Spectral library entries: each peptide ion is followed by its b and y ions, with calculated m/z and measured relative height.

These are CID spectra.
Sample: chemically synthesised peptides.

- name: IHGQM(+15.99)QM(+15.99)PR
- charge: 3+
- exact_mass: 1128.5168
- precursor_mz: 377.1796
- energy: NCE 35
136.589/1 y2 2+
175.119/4 y1
210.107/1 y3 2+
218.619/1 b4 2+
251.150/8 b2
272.172/38 y2
274.136/4 y4 2+
292.136/10 b5 2+
308.172/2 b3
347.654/14 y5 2+
356.166/100 b6 2+
411.683/2 y6 2+
419.207/20 y3
429.683/27 b7 2+
436.230/8 b4
440.194/6 y7 2+
478.210/3 b8 2+
508.724/5 y8 2+
547.266/14 y4
583.266/3 b5
694.301/1 y5
711.324/1 b6
822.360/1 y6
858.360/1 b7

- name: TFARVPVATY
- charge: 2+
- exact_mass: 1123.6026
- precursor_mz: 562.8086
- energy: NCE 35
336.695/34 b6 2+
403.232/1 y7 2+
438.751/1 y8 2+
476.262/14 b4
512.285/1 y9 2+
550.287/20 y5
575.330/74 b5
649.356/10 y6
672.383/4 b6
771.451/84 b7
805.457/4 y7
842.488/100 b8
876.494/36 y8
943.536/46 b9
1023.562/1 y9

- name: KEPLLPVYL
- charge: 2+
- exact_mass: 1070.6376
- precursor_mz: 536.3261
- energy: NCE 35
258.145/2 b2
295.165/37 y2
339.713/1 b6 2+
355.198/1 b3
389.247/4 b7 2+
394.234/1 y3
468.282/9 b4
470.779/71 b8 2+
491.286/100 y4
581.366/99 b5
604.370/10 y5
678.419/1 b6
717.455/1 y6
777.487/54 b7
814.507/12 y7
940.550/25 b8
943.550/1 y8

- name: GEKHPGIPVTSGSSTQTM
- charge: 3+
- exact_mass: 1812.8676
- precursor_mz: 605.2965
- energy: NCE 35
187.071/1 b2
251.106/11 y2
275.143/1 b5 2+
315.166/1 b3
360.195/4 b7 2+
379.165/3 y3
408.722/2 b8 2+
452.225/4 b4
458.256/17 b9 2+
480.212/4 y4
508.780/12 b10 2+
549.278/10 b5
552.296/27 b11 2+
580.807/13 b12 2+
606.299/1 b6
624.323/3 b13 2+
654.276/3 y6
667.839/4 b14 2+
711.298/3 y7
718.362/11 b15 2+
719.383/16 b7
750.362/2 y15 2+
782.392/100 b16 2+
798.330/10 y8
814.409/6 y16 2+
816.436/2 b8
832.916/99 b17 2+
899.378/3 y9
915.505/1 b9
998.446/1 y10
1016.552/1 b10
1095.499/1 y11
1103.584/1 b11

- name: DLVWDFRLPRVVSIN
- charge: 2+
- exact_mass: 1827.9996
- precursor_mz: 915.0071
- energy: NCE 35
328.187/2 b3
514.266/1 b4
523.277/1 b8 2+
527.330/1 y9 2+
531.314/1 y5
600.864/100 y10 2+
629.293/1 b5
649.854/10 b10 2+
658.378/2 y11 2+
687.415/2 y6
699.388/2 b11 2+
748.922/3 b12 2+
751.417/4 y12 2+
776.361/2 b6
784.468/19 y7
792.438/10 b13 2+
848.980/97 b14 2+
857.494/62 y14 2+
897.552/41 y8
932.462/7 b7
1045.547/9 b8
1053.653/3 y9
1200.721/1 y10
1298.700/3 b10
1315.748/1 y11
1583.869/1 b13

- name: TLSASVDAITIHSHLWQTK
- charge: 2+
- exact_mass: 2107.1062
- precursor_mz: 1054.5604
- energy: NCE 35
302.171/1 b3
373.208/1 b4
376.219/3 y3
460.240/3 b5
559.309/2 b6
562.298/16 y4
575.312/1 y9 2+
605.327/1 b12 2+
625.836/1 y10 2+
674.336/6 b7
675.382/10 y5
682.378/3 y11 2+
717.896/5 y12 2+
745.373/4 b8
773.915/3 b15 2+
775.410/5 y13 2+
812.441/19 y6
824.944/6 y14 2+
858.457/6 b9
866.954/6 b16 2+
868.460/9 y15 2+
899.473/30 y7
903.979/11 y16 2+
930.984/31 b17 2+
947.495/27 y17 2+
959.504/8 b10
981.508/15 b18 2+
1036.532/100 y8
1072.589/1 b11
1149.616/21 y9
1209.647/17 b12
1250.664/76 y10
1296.679/10 b13
1363.748/23 y11
1433.738/10 b14
1434.785/41 y12
1546.822/28 b15
1549.812/27 y13
1648.881/6 y14
1732.902/21 b16
1735.913/6 y15
1806.950/1 y16
1860.960/5 b17
1893.982/2 y17
1962.008/1 b18

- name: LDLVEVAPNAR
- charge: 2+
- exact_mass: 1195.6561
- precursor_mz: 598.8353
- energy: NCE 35
175.119/1 y1
229.118/4 b2
246.156/1 y2
264.648/1 y5 2+
314.182/1 y6 2+
342.202/23 b3
360.199/1 y3
378.704/1 y7 2+
428.238/1 y8 2+
441.271/28 b4
457.252/94 y4
484.780/11 y9 2+
528.289/85 y5
542.293/4 y10 2+
570.313/24 b5
627.357/57 y6
669.382/47 b6
740.419/58 b7
756.400/100 y7
837.472/1 b8
855.468/20 y8
951.515/1 b9
968.552/3 y9
1022.552/2 b10
1083.579/1 y10

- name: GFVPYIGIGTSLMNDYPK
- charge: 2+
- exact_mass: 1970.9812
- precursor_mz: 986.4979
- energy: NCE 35
304.166/2 b3
401.218/1 b4
407.229/9 y3
522.256/3 y4
534.755/1 y9 2+
564.282/5 b5
619.808/1 y11 2+
636.299/12 y5
648.319/1 y12 2+
677.366/33 b6
704.861/6 y13 2+
734.387/8 b7
767.339/13 y6
786.392/1 y14 2+
847.471/33 b8
880.423/12 y7
904.493/10 b9
957.987/1 y17 2+
967.455/18 y8
1005.540/5 b10
1068.503/20 y9
1092.572/5 b11
1125.525/88 y10
1205.656/5 b12
1238.609/18 y11
1295.630/100 y12
1336.697/6 b13
1408.714/19 y13
1450.740/2 b14
1565.767/6 b15
1571.777/3 y14
1668.830/27 y15
1728.830/9 b16
1767.899/1 y16
1825.883/1 b17

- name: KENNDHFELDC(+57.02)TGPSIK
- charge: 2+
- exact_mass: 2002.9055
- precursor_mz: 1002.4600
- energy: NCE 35
347.229/1 y3
372.188/2 b3
439.208/2 y8 2+
444.282/3 y4
486.231/2 b4
501.303/22 y5
560.271/4 y10 2+
564.259/2 b9 2+
601.258/13 b5
602.351/14 y6
702.335/7 y12 2+
738.317/7 b6
752.312/5 b12 2+
759.848/7 y13 2+
762.381/37 y7
780.823/6 b13 2+
872.865/10 b15 2+
873.891/29 y15 2+
877.408/18 y8
885.385/26 b7
929.407/22 b16 2+
938.413/100 y16 2+
990.492/24 y9
1014.428/5 b8
1119.535/9 y10
1127.512/11 b9
1242.539/23 b10
1266.604/12 y11
1402.569/8 b11
1403.662/30 y12
1503.617/3 b12
1518.689/2 y13
1560.638/3 b13
1632.732/1 y14
1744.723/1 b15
1746.775/2 y15
1857.807/1 b16

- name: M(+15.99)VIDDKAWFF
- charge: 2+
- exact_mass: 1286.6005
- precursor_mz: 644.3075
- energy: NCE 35
247.111/15 b2
313.155/43 y2
360.195/27 b3
407.200/1 y6 2+
475.222/7 b4
488.234/10 b8 2+
499.234/7 y3
521.256/1 y8 2+
561.768/100 b9 2+
570.271/5 y4
570.790/5 y9 2+
590.249/11 b5
698.366/5 y5
718.344/5 b6
789.381/15 b7
813.393/10 y6
928.420/47 y7
975.460/84 b8
1041.504/60 y8
1122.529/27 b9
1140.572/2 y9

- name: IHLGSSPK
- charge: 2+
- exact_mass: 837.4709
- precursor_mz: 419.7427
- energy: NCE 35
147.113/1 y1
211.132/1 b4 2+
238.129/1 y5 2+
244.166/4 y2
251.150/60 b2
331.198/1 y3
363.201/71 y7 2+
364.234/23 b3
421.256/1 b4
475.251/30 y5
508.288/1 b5
588.335/100 y6
595.320/2 b6
692.373/1 b7
725.394/3 y7